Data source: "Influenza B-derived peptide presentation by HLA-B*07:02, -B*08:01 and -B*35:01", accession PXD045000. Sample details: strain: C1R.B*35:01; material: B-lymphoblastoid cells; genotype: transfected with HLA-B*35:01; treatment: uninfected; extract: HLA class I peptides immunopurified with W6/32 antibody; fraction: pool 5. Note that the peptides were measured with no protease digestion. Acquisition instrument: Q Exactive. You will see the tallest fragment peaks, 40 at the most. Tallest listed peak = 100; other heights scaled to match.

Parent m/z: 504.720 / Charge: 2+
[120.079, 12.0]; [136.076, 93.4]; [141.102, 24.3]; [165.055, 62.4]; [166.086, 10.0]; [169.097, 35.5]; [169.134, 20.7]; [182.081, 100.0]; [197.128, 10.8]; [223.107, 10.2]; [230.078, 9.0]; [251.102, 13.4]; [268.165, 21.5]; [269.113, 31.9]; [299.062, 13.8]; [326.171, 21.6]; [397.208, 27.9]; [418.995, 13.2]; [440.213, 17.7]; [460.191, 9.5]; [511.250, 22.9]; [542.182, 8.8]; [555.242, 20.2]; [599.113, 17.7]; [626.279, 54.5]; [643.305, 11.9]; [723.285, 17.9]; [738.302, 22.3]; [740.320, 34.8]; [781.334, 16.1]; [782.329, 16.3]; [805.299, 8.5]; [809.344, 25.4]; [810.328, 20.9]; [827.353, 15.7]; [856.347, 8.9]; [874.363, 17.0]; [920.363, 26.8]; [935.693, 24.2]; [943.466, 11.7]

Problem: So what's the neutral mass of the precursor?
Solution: Take the m/z, subtract 1.00728, multiply what remains by 2, and you get 1007.425 Da.

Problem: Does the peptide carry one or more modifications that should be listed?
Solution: Modifications to report: none.

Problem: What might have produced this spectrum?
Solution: APVENDNSY
Confidence: 0.98
Competing matches: none close

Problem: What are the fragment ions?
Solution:
mz,ion
136.076,imm. Y
141.102,a2
169.097,b2
169.134,internal-PV-CO
182.081,y1
197.128,internal-PV
230.078,internal-ND
251.102,y2-H2O
268.165,b3
269.113,y2
326.171,internal-PVE
397.208,b4
440.213,internal-PVEN
511.250,b5
555.242,internal-PVEND
626.279,b6
740.320,b7
809.344,b8-H2O
810.328,b8-NH3
827.353,b8
920.363,y8-NH3

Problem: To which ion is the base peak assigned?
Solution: Ion: y1. m/z: 182.081. Corresponds to the last residue (Y), charge 1+.

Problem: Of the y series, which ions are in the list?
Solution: y1 and y2.